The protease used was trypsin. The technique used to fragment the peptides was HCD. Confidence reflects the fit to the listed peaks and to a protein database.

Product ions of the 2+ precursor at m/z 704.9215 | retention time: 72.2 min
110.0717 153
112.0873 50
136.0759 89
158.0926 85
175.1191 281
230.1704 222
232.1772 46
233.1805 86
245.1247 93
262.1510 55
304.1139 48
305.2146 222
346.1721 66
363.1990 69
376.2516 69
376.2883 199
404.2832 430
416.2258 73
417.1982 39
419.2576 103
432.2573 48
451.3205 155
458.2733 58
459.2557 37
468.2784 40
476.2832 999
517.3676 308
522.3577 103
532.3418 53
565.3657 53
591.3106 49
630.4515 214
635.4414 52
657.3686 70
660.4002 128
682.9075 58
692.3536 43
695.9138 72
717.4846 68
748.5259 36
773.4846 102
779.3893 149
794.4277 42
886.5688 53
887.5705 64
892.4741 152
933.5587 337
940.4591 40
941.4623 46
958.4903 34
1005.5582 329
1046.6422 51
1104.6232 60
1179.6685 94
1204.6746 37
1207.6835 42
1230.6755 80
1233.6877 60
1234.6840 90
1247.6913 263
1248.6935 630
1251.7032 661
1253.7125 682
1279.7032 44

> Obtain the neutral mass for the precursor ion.
Multiplying (m/z − 1.00728) by 2 gives a neutral mass of 1407.828 Da.

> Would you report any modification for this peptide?
Yes, record a TMTpro tag on the N-terminus.

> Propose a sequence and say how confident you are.
(tmtpro)-VLISTDLTSR (0.99)

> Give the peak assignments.
- y4, 476.28
- b1, 404.28
- b6, 933.56
- y9, 1005.56
- b2, 517.37
- y1, 175.12
- tag ion, 305.21
- b3, 630.45
- a1, 376.29
- y8, 892.47
- y7, 779.39
- y2-NH3, 245.12
- y1-NH3, 158.09
- p-H2O++, 695.91
- y3, 363.20
- b4, 717.48
- y3-NH3, 346.17
- y4-H2O, 458.27
- y2, 262.15
- b7, 1046.64
- immonium R-NH3, 112.09
- y5, 591.31
- internal STD, 304.11
- y6, 692.35
- internal ISTD, 417.20
- y4-NH3, 459.26
Probably mixed in: (tmtpro)-YLDEDTIYHLQPSGR, 3+, precursor 704.36. Ions: y4 416.23, y6 657.37, y7 794.43, b5 940.46